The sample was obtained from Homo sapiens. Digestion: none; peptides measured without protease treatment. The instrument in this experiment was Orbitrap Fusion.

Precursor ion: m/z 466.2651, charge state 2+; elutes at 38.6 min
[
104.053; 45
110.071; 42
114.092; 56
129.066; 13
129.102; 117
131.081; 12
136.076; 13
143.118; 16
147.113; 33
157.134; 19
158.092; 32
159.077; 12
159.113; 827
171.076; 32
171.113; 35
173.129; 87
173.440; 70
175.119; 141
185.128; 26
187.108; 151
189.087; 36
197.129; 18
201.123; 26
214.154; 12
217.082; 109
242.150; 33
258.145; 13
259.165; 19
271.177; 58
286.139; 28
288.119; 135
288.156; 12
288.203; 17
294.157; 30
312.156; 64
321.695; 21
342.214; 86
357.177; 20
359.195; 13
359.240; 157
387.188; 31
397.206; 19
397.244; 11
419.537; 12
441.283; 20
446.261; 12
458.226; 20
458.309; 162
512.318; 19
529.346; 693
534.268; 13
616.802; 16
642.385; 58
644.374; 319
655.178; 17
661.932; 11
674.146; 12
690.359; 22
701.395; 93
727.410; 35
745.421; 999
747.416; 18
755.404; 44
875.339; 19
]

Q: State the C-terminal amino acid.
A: R = arginine.

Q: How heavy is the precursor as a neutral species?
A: In daltons, 930.516, from (m/z − 1.00728) × 2.

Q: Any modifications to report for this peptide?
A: No modification to report.

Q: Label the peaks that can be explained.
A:
mz,ion
175.12,y1
288.20,y2
359.24,y3
458.31,y4
529.35,y5
644.37,y6
745.42,y7
187.11,b2
288.16,b3
158.09,y1-NH3
271.18,y2-NH3
342.21,y3-NH3
441.28,y4-NH3
512.32,y5-NH3
727.41,y7-H2O
159.11,a2
143.12,AV-CO internal
157.13,AL-CO internal
171.11,AV internal
173.13,VT-CO internal
185.13,AL internal
189.09,TD-CO internal
201.12,VT internal
217.08,TD internal
242.15,AVA internal
286.14,DAV internal
288.12,TDA internal
357.18,DAVA internal
387.19,VTDA internal

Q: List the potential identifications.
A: SVTDAVALR (high, 99%)